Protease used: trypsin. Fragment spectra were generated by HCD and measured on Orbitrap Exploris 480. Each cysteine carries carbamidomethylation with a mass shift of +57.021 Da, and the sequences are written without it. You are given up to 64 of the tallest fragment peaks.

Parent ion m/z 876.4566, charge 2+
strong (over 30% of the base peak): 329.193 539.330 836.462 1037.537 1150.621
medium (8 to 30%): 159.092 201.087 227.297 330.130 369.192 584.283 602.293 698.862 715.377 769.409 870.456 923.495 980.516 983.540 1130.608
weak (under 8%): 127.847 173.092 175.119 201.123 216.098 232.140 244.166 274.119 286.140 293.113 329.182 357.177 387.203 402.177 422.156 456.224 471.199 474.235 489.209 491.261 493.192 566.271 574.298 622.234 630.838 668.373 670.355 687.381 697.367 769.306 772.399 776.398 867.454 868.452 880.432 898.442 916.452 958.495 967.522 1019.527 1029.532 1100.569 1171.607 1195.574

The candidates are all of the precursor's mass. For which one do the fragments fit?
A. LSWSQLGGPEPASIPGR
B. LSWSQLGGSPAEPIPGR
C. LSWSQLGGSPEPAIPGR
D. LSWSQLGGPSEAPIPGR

B fits best.

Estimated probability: 99%
Peak labels:
ion	m/z
imm. W	159.092
y1	175.119
b2	201.123
int(SQ)	216.098
y2	232.140
int(SW)	274.119
int(SQL)	329.182
y3	329.193
b3-H2O	369.192
b3	387.203
int(WSQ)	402.177
b4-H2O	456.224
b4	474.235
int(SWSQ)	489.209
y5	539.330
a5	574.298
b5-H2O	584.283
b5	602.293
y13-H2O^2+	630.838
y6	668.373
a6	687.381
b6-H2O	697.367
b6	715.377
b7	772.399
y15^2+	776.398
y8	836.462
parent-H2O^2+	867.454
b9-H2O	898.442
b9	916.452
y9	923.495
y10	980.516
y11-H2O	1019.527
y11	1037.537
y12	1150.621
b12-H2O	1195.574
Probably mixed in: AEEYEFLTPVEEAPK (2+, m/z 876.42): b2 201.087, y2 244.166, b3 330.130, b4 493.192, b5 622.234, b6 769.306, y7 769.409, y8 870.456, y9 983.540, y10 1130.608